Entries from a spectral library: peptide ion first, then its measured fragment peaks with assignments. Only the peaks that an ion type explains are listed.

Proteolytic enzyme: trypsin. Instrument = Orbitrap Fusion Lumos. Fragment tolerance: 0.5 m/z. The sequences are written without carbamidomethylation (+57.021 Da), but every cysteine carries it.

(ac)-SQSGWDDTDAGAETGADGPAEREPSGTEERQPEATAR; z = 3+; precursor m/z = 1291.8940
```
* 175.1 <2> [y1]
* 384.2 <3> [b4-H2O]
* 418.3 <3> [y4]
* 723.5 <26> [y20^3]
* 772.4 <3> [y7]
* 919.3 <3> [b8]
* 947.9 <58> [y28^3]
* 1019.9 <37> [y30^3]
* 1058.2 <37> [y31^3]
* 1084.9 <100> [y20^2]
* 1162.6 <2> [b11]
* 1270.6 <3> [y11-NH3]
* 1285.9 <33> [p-H2O^3]
* 1362.7 <4> [b13]
* 1643.7 <3> [y32^2]
```
Probability correct: 99%

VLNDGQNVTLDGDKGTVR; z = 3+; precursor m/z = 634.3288
```
* 185.2 <22> [a2]
* 213.1 <11> [b2]
* 432.3 <6> [y4]
* 531.5 <20> [y10^2]
* 560.5 <12> [y5]
* 580.8 <7> [y11^2]
* 638.0 <20> [y12^2]
* 675.5 <5> [y6]
* 702.1 <7> [y13^2]
* 730.6 <43> [y14^2]
* 732.5 <18> [y7]
* 788.1 <39> [y15^2]
* 823.5 <4> [b8-NH3]
* 845.2 <100> [y16^2]
* 901.6 <21> [y17^2]
* 924.5 <9> [b9-NH3]
* 960.6 <18> [y9]
* 1061.6 <57> [y10]
* 1160.7 <10> [y11]
* 1274.8 <15> [y12]
```
Probability correct: 99%

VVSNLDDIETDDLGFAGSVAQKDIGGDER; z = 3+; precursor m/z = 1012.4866
```
* 171.2 <24> [a2]
* 199.1 <16> [b2]
* 304.2 <44> [y2]
* 533.3 <28> [y5]
* 646.4 <47> [y6]
* 666.4 <18> [y13^2]
* 761.4 <55> [y7]
* 775.5 <25> [y15^2]
* 804.3 <34> [y16^2]
* 860.6 <63> [y17^2]
* 889.5 <40> [y8]
* 918.0 <51> [y18^2]
* 968.5 <24> [b9-NH3]
* 975.7 <56> [y19^2]
* 1017.5 <31> [y9]
* 1026.2 <71> [y20^2]
* 1088.6 <96> [y10]
* 1090.9 <57> [y21^2]
* 1147.3 <66> [y22^2]
* 1187.7 <37> [y11]
* 1204.8 <63> [y23^2]
* 1262.4 <84> [y24^2]
* 1274.7 <24> [y12]
* 1318.8 <27> [y25^2]
* 1331.7 <100> [y13]
* 1402.8 <86> [y14]
* 1419.4 <52> [y27^2]
* 1549.9 <23> [y15]
* 1606.9 <87> [y16]
* 1720.0 <26> [y17]
```
Probability correct: 99%

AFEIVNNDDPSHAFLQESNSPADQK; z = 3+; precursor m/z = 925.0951
```
* 191.2 <57> [a2]
* 219.1 <70> [b2]
* 257.2 <12> [y2-H2O]
* 258.2 <34> [y2-NH3]
* 275.3 <39> [y2]
* 348.2 <100> [b3]
* 390.3 <27> [y3]
* 433.3 <12> [a4]
* 443.3 <8> [b4-H2O or y4-H2O]
* 461.3 <39> [y4 or b4]
* 558.3 <78> [y5]
* 645.4 <27> [y6]
* 682.4 <10> [y12^2]
* 759.4 <17> [y7]
* 786.6 <11> [y14^2]
* 829.4 <13> [y8-NH3]
* 846.4 <57> [y8]
* 869.6 <19> [y16-H2O^2]
* 878.7 <60> [y16^2]
* 936.2 <34> [y17^2]
* 957.5 <17> [y9-H2O]
* 975.5 <47> [y9]
* 993.6 <18> [y18^2]
* 1050.6 <33> [y19^2]
* 1085.6 <34> [y10-H2O]
* 1098.7 <46> [y20-H2O^2]
* 1103.6 <46> [y10]
* 1107.7 <79> [y20^2]
* 1157.3 <96> [y21^2 or b21^2]
* 1192.6 <17> [b22^2]
* 1213.8 <30> [y22^2]
* 1216.7 <35> [y11]
* 1278.3 <22> [y23^2]
* 1363.7 <49> [y12]
* 1434.7 <51> [y13]
* 1557.8 <9> [b14]
* 1571.8 <18> [y14]
* 1737.8 <13> [y16-H2O]
* 1755.8 <45> [y16]
```
Probability correct: 99%

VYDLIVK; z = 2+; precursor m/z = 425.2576
```
* 228.2 <3> [y2-H2O]
* 229.2 <11> [y2-NH3]
* 235.2 <33> [a2]
* 246.2 <23> [y2]
* 263.1 <5> [b2]
* 342.2 <23> [y3-NH3]
* 359.3 <11> [y3]
* 378.2 <8> [b3]
* 379.4 <1> [b3 13C]
* 463.4 <3> [a4]
* 472.4 <20> [y4]
* 491.3 <8> [b4]
* 570.5 <3> [y5-NH3]
* 576.4 <2> [a5]
* 587.4 <71> [y5]
* 604.4 <4> [b5]
* 750.5 <100> [y6]
```
Probability correct: 99%